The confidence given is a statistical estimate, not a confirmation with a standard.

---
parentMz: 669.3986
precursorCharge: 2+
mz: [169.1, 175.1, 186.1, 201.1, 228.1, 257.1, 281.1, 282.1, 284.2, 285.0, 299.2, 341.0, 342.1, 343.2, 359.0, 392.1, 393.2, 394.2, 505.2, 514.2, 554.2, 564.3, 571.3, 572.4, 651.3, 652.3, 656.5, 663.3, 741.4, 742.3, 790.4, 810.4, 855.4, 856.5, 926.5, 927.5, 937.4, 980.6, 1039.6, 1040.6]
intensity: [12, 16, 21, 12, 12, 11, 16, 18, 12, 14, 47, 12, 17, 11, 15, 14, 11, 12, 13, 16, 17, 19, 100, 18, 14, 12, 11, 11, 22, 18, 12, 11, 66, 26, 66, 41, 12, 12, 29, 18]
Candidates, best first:
* QGLIANAVPVTVR [99%]
Molecular formula: C59H104N18O17; Calculated mass: 1336.7827 Da; Precursor mass error: -0.0 ppm; Bonds covered: 7 of 12; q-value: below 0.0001; Source protein: 1-acyl-sn-glycerol-3-phosphate acyltransferase (Tery_1819, Q114J8); Protein positions: 164-176
Assigned peaks: 169.1 = b_2-NH3, 175.1 = y_1, 186.1 = b_2, 257.1 = y_2-NH3, 281.1 = b_3-H2O, 282.1 = b_3-NH3, 299.2 = b_3, 394.2 = b_4-H2O, 554.2 = y_5-NH3, 571.3 = y_5, 572.4 = y_5 isotope, 651.3 = b_7-NH3, 741.4 = y_7, 855.4 = y_8, 856.5 = y_8 isotope, 926.5 = y_9, 927.5 = y_9 isotope, 1039.6 = y_10, 1040.6 = y_10 isotope

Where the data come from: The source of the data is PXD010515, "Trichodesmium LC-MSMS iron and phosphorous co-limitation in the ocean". Species sampled: Trichodesmium erythraeum IMS101. Sample details: strain: IMS101. Protein digestion was performed with trypsin. The instrument was Orbitrap Fusion. Fragment masses are of low resolution, good to about 0.5 m/z.